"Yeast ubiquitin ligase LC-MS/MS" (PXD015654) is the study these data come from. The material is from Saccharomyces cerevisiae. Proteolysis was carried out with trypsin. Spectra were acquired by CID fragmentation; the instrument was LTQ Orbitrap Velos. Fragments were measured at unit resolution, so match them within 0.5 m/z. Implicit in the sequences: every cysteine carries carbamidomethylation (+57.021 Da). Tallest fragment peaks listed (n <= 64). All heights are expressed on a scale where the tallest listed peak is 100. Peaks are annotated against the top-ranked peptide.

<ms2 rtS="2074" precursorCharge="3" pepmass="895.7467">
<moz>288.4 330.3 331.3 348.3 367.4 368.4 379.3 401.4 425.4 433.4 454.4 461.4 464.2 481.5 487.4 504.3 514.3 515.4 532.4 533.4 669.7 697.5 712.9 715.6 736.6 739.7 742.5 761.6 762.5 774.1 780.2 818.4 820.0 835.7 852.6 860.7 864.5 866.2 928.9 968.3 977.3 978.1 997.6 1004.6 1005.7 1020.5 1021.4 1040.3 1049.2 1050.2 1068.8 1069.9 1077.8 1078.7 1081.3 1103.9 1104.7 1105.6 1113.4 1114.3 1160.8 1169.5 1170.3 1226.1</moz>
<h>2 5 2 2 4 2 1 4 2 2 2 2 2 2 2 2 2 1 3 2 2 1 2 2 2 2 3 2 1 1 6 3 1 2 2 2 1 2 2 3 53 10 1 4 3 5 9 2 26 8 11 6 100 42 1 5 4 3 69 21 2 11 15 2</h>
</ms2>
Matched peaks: 977.3 = y18(2+); 1020.5 = y19(2+) +S; 1049.2 = y20(2+) +G; 1077.8 = y21(2+) +G; 1113.4 = y22(2+) +A; 742.5 = y22(3+); 1169.5 = y23(2+) +I; 1226.1 = y24(2+) +I; 532.4 = b5; 1068.8 = y21-18(2+); 330.3 = b3-18; 514.3 = b5-18; 715.6 = b8-18; 433.4 = a4
Suggested sequence: FSIIAGGSPSSSQEAFDSHGNTEHGR[+10.0083]
Confidence in the match: 90%
Lower-ranked matches: none found
Modified residues: a heavy SILAC label on R26
Molecular formula: C106[13C]6H167N31[15N]4O42
Calculated mass: 2684.2091 Da
Precursor mass error: +3.4 ppm
Bond coverage: 7 of 25
Protein match: Vacuolar zinc transporter ZRC1 (ZRC1, P20107)
Location: 386-411
Protein's organism: Saccharomyces cerevisiae
Precursor neutral mass: 2684.218 Da
Order not shown by the fragments: F1-S2, P9-R26